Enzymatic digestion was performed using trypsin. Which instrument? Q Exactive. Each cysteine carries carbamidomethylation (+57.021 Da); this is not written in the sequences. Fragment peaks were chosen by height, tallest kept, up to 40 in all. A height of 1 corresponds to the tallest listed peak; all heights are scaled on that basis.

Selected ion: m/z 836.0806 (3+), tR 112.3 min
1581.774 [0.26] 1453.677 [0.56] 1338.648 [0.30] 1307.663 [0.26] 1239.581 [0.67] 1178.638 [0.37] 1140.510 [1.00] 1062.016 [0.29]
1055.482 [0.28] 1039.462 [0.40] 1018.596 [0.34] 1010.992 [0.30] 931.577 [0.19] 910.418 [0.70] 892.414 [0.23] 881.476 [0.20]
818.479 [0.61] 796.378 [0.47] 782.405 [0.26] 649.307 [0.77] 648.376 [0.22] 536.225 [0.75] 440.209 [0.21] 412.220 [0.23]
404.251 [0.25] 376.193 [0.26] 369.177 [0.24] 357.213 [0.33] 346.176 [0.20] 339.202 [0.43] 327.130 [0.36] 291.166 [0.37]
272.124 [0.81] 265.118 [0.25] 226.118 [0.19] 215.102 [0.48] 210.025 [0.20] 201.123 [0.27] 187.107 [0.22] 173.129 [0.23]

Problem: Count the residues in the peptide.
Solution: Its length is 23 residues.

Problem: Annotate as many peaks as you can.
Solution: 1140.510: y10; 272.124: b3; 649.307: y6; 536.225: y5; 910.418: y8; 1239.581: y11; 1453.677: y13; 215.102: b2; 796.378: y7; 1039.462: y9; 327.130: internal-PDN; 357.213: internal-LKD; 1010.992: y18²⁺; 1338.648: y12; 201.123: internal-VT; 1581.774: y14; 376.193: y4; 173.129: internal-VT-CO; 892.414: y8-H2O; 187.107: a2

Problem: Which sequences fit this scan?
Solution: VDGITPDNLKDVVTENFLCSGGR, probability 99%

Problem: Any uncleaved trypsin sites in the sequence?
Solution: 1; cleavage was missed after K10.

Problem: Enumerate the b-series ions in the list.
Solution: b2 and b3.

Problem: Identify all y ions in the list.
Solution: y4, y5, y6, y7, y8, y9, y10, y11, y12, y13, y14 and y18.